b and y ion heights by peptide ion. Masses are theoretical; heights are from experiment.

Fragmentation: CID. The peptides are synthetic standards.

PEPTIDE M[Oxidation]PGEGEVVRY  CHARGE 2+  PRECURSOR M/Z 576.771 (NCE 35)
722.383; 100 y6
536.319; 90 y4
908.447; 80 y8
486.234; 56 b9^2+
437.251; 50 y3
338.182; 47 y2
431.159; 40 b4
503.254; 38 y9^2+
851.426; 27 y7
245.095; 26 b2
665.362; 21 y5
1005.500; 19 y9
815.360; 15 b8
454.727; 15 y8^2+
716.292; 9 b7
617.224; 8 b6
971.461; 8 b9
182.081; 8 y1
302.117; 5 b3
488.181; 5 b5
333.184; 2 y5^2+
426.217; 1 y7^2+

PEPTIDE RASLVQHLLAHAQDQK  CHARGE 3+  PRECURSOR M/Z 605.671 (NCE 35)
770.921; 100 b14^2+
453.269; 27 b8^2+
396.727; 22 b7^2+
910.474; 18 y8
509.811; 13 b9^2+
655.389; 12 b6
834.950; 12 b15^2+
545.330; 12 b10^2+
797.390; 11 y7
726.353; 10 y6
713.407; 10 b13^2+
589.294; 8 y5
275.171; 8 y2
649.378; 7 b12^2+
455.741; 7 y8^2+
512.283; 6 y9^2+
518.257; 6 y4
792.448; 6 b7
613.859; 5 b11^2+
1023.558; 3 y9
527.330; 3 b5
1089.653; 3 b10
794.434; 3 y14^2+
428.262; 2 b4
905.532; 2 b8
1160.617; 2 y10
1018.616; 1 b9
399.199; 1 y7^2+
390.198; 1 y3
829.952; 1 y15^2+
363.680; 1 y6^2+
644.841; 1 y11^2+
694.376; 1 y12^2+
264.169; 1 b5^2+
214.634; 1 b4^2+
328.198; 1 b6^2+
315.178; 1 b3
1226.712; 1 b11
228.146; 1 b2
295.151; 1 y5^2+

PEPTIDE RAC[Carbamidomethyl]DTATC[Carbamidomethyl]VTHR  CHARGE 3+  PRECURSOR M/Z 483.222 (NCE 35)
413.226; 100 y3
512.294; 75 y4
675.288; 73 b6
672.325; 71 y5
387.190; 52 y6^2+
473.232; 47 y8^2+
388.176; 44 b3
388.671; 44 b7^2+
503.203; 44 b4
468.687; 39 b8^2+
773.372; 34 y6
604.251; 32 b5
336.666; 29 y5^2+
776.336; 20 b7
175.119; 20 y1
422.708; 19 y7^2+
637.274; 19 b11^2+
312.178; 19 y2
610.761; 14 y10^2+
568.745; 13 b10^2+
936.366; 12 b8
646.280; 10 y11^2+
302.629; 10 b5^2+
530.746; 9 y9^2+
338.148; 6 b6^2+
256.651; 6 y4^2+
207.116; 5 y3^2+
844.409; 5 y7
518.221; 4 b9^2+
1035.435; 3 b9
228.146; 3 b2
194.592; 3 b3^2+
1136.482; 2 b10
156.593; 1 y2^2+
252.105; 1 b4^2+
945.457; 1 y8

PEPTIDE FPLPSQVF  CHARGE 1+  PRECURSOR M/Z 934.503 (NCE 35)
577.298; 100 y5
769.424; 80 b7
690.382; 20 y6
670.356; 20 b6
787.435; 11 y7
542.297; 10 b5
455.265; 3 b4
358.213; 3 b3
480.245; 3 y4
393.213; 2 y3
265.155; 1 y2

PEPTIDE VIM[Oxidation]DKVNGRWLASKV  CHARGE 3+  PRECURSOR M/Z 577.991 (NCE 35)
760.406; 100 y13^2+
807.943; 71 b14^2+
743.895; 50 b13^2+
686.888; 32 y12^2+
629.375; 30 y11^2+
700.379; 27 b12^2+
816.428; 25 b7
816.948; 25 y14^2+
702.385; 25 b6
475.222; 14 b4
360.195; 13 b3
515.279; 12 b9^2+
515.793; 12 y9^2+
213.160; 9 b2
404.250; 9 y4
664.861; 8 b11^2+
302.162; 7 b5^2+
703.414; 7 y6
517.334; 6 y5
565.327; 6 y10^2+
603.317; 5 b5
458.772; 5 y8^2+
246.181; 5 y2
333.213; 4 y3
430.261; 3 y7^2+
873.450; 2 b8
608.319; 2 b10^2+
1030.579; 2 y9
437.229; 2 b8^2+
859.515; 2 y7
351.696; 2 b6^2+
352.211; 2 y6^2+
259.171; 1 y5^2+
916.536; 1 y8
1257.743; 1 y11
202.629; 1 y4^2+
1029.551; 1 b9
1129.648; 1 y10
1328.714; 1 b11
1215.630; 1 b10

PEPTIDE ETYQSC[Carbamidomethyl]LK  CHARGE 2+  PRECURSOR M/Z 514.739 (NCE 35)
507.260; 100 y4
420.228; 22 y3
635.318; 19 y5
399.694; 17 y6^2+
798.381; 15 y6
260.197; 8 y2
882.366; 7 b7
147.113; 5 y1
899.429; 5 y7
231.098; 4 b2
394.161; 3 b3
318.163; 2 y5^2+
769.282; 2 b6
609.251; 2 b5
254.133; 1 y4^2+